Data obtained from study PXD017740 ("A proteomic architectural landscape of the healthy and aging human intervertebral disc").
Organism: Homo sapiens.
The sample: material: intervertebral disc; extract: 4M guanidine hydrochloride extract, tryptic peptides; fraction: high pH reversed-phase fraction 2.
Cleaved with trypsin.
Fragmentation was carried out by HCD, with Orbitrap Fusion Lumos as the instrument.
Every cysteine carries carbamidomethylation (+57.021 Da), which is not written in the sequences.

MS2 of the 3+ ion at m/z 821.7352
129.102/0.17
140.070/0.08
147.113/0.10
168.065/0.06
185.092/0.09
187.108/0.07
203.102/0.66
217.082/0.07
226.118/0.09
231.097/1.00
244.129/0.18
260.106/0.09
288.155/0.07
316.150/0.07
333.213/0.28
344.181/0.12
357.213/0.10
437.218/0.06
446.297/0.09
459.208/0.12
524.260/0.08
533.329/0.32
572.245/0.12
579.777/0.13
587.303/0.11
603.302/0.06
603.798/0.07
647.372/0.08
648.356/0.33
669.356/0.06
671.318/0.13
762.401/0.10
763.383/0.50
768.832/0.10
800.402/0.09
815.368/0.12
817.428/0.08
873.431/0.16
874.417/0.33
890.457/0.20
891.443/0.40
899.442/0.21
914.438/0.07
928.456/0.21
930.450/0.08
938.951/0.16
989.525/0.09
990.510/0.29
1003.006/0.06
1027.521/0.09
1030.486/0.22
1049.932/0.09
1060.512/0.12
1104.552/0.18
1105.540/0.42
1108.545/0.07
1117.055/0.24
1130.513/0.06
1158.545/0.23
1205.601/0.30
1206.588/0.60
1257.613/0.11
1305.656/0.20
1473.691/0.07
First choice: TEIDKPSQMQVTDVQDN[Deamidated]SISVK
Posterior probability: 95%
Modifications: deamidation on N17 | Molecular formula: C102H171N27O41S | Intensity explained: 79% | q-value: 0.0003 | Source protein: Fibronectin (FN1, P02751) | Organism: Homo sapiens | Precursor neutral mass: 2462.184 Da | Residues whose order the peaks leave open: T1-E2, P6-Q8, S20-V21
Ion assignments: y1-H2O 129.10 | y1 147.11 | internal PS 185.09 | internal SV 187.11 | a2 203.10 | internal TD 217.08 | b2 231.10 | internal DK 244.13 | internal QM 260.11 | internal SIS 288.16 | internal VTD 316.15 | y3 333.21 | b3 344.18 | internal IDK 357.21 | y8-H2O 2+ 437.22 | y4 446.30 | b4 459.21 | y5 533.33 | internal PSQMQ 572.25 | b10 2+ 579.78 | b5 587.30 | y11 2+ 603.80 | y6 648.36 | b12-NH3 2+ 671.32 | y7 763.38 | y8-H2O 873.43 | y8-NH3 874.42 | y8 891.44 | b8 899.44 | y17 2+ 938.95 | y9 990.51 | y18 2+ 1003.01 | b9 1030.49 | y19 2+ 1060.51 | y10 1105.54 | y20-NH3 2+ 1108.55 | y20 2+ 1117.06 | b10 1158.55 | y11 1206.59 | b11 1257.61 | y12 1305.66 | b13 1473.69